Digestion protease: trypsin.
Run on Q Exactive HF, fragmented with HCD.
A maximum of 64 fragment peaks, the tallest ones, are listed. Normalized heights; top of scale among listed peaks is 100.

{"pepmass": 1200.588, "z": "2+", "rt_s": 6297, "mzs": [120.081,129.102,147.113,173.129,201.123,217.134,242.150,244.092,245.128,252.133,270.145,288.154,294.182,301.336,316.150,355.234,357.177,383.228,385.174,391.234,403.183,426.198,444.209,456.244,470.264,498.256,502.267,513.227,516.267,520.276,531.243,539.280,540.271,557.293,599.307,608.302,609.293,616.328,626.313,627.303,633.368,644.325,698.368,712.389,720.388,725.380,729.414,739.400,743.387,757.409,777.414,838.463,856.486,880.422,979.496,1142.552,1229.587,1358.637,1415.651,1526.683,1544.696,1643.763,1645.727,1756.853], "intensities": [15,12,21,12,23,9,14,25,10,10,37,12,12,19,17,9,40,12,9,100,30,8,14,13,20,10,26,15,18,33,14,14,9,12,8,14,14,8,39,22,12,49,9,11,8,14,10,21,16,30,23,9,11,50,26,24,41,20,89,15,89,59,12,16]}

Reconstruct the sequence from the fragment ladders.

The precursor is at m/z 1200.588, its charge is 2+, and its neutral mass is 2399.161 Da.

y ladder as read from the C-terminus, with water plus a proton (19.018) as the base:
y1 147.113: +128.095 = K
y2 294.182: +147.069 = F
y3 391.234: +97.052 = P
y4 520.276: +129.042 = E
y6 720.388: +200.112 = possibly L/I + S, or T + V (order not shown)
y7 777.414: +57.026 = G
y8 880.422: +103.008 = C
y9 979.496: +99.074 = V
y10 1142.552: +163.056 = Y
y11 1229.587: +87.035 = S
y12 1358.637: +129.050 = E
y13 1415.651: +57.014 = G
y14 1544.696: +129.045 = E
y15 1643.763: +99.067 = V
y16 1756.853: +113.090 = L/I
Remainder from the last y ion to MH+: 643.32 = a stretch of undetermined residues

b series, read from the N-terminus, starting from a proton (1.007):
b2 201.123: +200.116 = possibly L/I + S, or T + V (order not shown)
b3 288.154: +87.031 = S
b5 516.267: +228.113 = possibly D + L/I, or E + V, or M + P (order not shown)
b6 644.325: +128.058 = Q
b7 757.409: +113.084 = L/I

Result: <gap 200.116>S<gap 228.113>QLVEGESYVCG<gap 200.112>EPFK, incomplete where a mass is shown. L = Leu or Ile.

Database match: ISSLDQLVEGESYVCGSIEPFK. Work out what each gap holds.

Gap 200.116 -> IS (200.116)
Gap 228.113 -> LD (228.111)
Gap 200.112 -> SI (200.116)
Its calculated mass is 2399.157 Da, and the precursor gives 2399.161.

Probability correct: 99%
Peak identities: 120.08 (imm F), 129.10 (y1-H2O), 147.11 (y1), 173.13 (a2), 201.12 (b2), 217.13 (int(PF-CO)), 242.15 (int(QL)), 244.09 (int(DQ)), 245.13 (int(PF)), 270.15 (b3-H2O), 288.15 (b3), 294.18 (y2), 316.15 (int(SLD)), 357.18 (int(LDQ)), 383.23 (b4-H2O), 391.23 (y3), 403.18 (int(SSLD)), 444.21 (int(SLDQ)), 456.24 (int(DQLV)), 470.26 (int(LDQL)), 498.26 (b5-H2O), 502.27 (y4-H2O), 516.27 (b5), 520.28 (y4), 616.33 (y5-NH3), 626.31 (b6-H2O), 627.30 (b6-NH3), 644.33 (b6), 720.39 (y6), 729.41 (a7), 739.40 (b7-H2O), 757.41 (b7), 777.41 (y7), 838.46 (b8-H2O), 880.42 (y8), 979.50 (y9), 1142.55 (y10), 1229.59 (y11), 1358.64 (y12), 1415.65 (y13), 1526.68 (y14-H2O), 1544.70 (y14), 1643.76 (y15), 1756.85 (y16)